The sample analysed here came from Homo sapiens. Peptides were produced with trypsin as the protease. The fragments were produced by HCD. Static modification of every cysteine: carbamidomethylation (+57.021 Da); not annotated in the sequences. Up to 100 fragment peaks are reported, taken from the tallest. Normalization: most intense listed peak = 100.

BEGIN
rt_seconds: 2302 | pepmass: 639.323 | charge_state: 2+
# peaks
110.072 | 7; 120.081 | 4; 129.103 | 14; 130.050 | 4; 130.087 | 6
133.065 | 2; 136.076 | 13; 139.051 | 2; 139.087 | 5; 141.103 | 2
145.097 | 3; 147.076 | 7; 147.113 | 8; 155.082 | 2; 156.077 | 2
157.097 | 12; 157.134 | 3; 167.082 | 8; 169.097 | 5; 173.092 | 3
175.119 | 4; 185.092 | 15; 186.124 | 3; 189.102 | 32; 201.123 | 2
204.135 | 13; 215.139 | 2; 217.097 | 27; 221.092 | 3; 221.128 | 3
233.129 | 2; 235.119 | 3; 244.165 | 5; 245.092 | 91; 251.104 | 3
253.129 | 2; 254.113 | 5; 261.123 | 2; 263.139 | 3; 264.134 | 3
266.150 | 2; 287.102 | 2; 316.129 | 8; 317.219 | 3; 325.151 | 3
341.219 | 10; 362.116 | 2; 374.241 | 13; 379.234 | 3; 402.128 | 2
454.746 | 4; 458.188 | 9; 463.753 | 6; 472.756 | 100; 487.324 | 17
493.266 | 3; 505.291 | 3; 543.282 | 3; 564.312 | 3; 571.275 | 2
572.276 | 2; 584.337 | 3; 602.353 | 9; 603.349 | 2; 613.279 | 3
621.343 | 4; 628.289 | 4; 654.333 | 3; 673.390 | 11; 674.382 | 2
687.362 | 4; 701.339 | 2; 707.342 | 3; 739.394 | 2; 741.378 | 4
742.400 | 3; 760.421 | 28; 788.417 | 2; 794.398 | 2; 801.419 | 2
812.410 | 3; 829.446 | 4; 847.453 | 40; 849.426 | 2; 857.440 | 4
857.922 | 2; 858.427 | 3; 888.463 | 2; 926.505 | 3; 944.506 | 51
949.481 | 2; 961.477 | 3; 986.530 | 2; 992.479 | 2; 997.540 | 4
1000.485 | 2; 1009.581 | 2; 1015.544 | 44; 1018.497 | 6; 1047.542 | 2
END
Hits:
1. (+42.01)-YGAPSSADLGLGK (high, 99%)
Modified residues: acetylation on the N-terminus
Formula: C56H88N14O20
Calculated mass: 1276.6299 Da
Cleavages seen: 11 of 12
Taxon: Homo sapiens
Order not fixed by the main ion series: Y1-G2
Assigned peaks: y1 at 147.113, y2 at 204.135, y3 at 317.219, y4 at 374.241, y5 at 487.324, y6 at 602.353, y7 at 673.390, y8 at 760.421, y9 at 847.453, y10 at 944.506, y10^2+ at 472.756, y11 at 1015.544, y1-18 at 129.103, y1-17 at 130.087, y2-18 at 186.124, y6-18 at 584.337, y9-18 at 829.446, y10-18^2+ at 463.753, y11-18 at 997.540, b2-18 at 245.092, b3-18 at 316.129, int AP-28 at 141.103, int PS-28 at 157.097, int PS-18 at 167.082, int AP at 169.097, int PS at 185.092, int LGLG at 341.219, int PSSAD at 458.188, int PSSADL at 571.275, imm. Y at 136.076